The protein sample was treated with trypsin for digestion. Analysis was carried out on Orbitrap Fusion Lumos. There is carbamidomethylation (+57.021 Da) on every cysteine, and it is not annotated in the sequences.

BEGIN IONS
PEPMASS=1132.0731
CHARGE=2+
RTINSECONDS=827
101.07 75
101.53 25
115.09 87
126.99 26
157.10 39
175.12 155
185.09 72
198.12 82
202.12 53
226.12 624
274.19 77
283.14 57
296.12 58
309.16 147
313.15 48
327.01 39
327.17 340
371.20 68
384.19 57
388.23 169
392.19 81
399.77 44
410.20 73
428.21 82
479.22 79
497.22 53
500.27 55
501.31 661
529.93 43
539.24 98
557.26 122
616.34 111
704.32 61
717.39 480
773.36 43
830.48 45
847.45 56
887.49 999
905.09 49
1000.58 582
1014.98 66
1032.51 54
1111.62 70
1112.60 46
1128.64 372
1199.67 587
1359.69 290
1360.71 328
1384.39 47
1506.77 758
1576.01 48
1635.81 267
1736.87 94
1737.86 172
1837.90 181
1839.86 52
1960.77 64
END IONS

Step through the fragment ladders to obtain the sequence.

The precursor is at m/z 1132.0731, its charge is 2+, and its neutral mass is 2262.132 Da.

The y ladder begins at 19.018 (water plus a proton) and is read from the C-terminus:
y1 175.12: +156.10 = R
y2 274.19: +99.07 = V
y3 388.23: +114.04 = N
y4 501.31: +113.08 = L/I
y5 616.34: +115.03 = D
y6 717.39: +101.05 = T
y7 830.48: +113.09 = L/I
y8 887.49: +57.01 = G
y9 1000.58: +113.09 = L/I
y10 1128.64: +128.06 = Q
y11 1199.67: +71.03 = A
y12 1359.69: +160.02 = C(+57.02)
y13 1506.77: +147.08 = F
y14 1635.81: +129.04 = E
y15 1736.87: +101.06 = T
y16 1837.90: +101.03 = T
From the last y ion to the intact peptide (MH+): 425.24 = a gap of unknown composition

Putting the steps together: <425.24>TTEFCAQLGLTDLNVR. This is not a full sequence. Any L could be I.

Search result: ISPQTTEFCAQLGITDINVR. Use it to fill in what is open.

ISPQ accounts for the 425.24 gap (calc. 425.227).
Total: 2262.131 Da calculated, 2262.132 Da from the precursor.

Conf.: 0.99
Peak identities:
mz,ion
101.07,immonium Q
157.10,internal SP-CO
175.12,y1
185.09,internal SP
198.12,internal PQ-CO
226.12,internal PQ
274.19,y2
309.16,internal PQT-H2O
313.15,internal SPQ
327.17,internal PQT
371.20,y3-NH3
388.23,y3
428.21,internal PQTT
501.31,y4
557.26,internal PQTTE
616.34,y5
704.32,internal PQTTEF
717.39,y6
830.48,y7
887.49,y8
1000.58,y9
1111.62,y10-NH3
1128.64,y10
1199.67,y11
1359.69,y12
1506.77,y13
1635.81,y14
1736.87,y15
1837.90,y16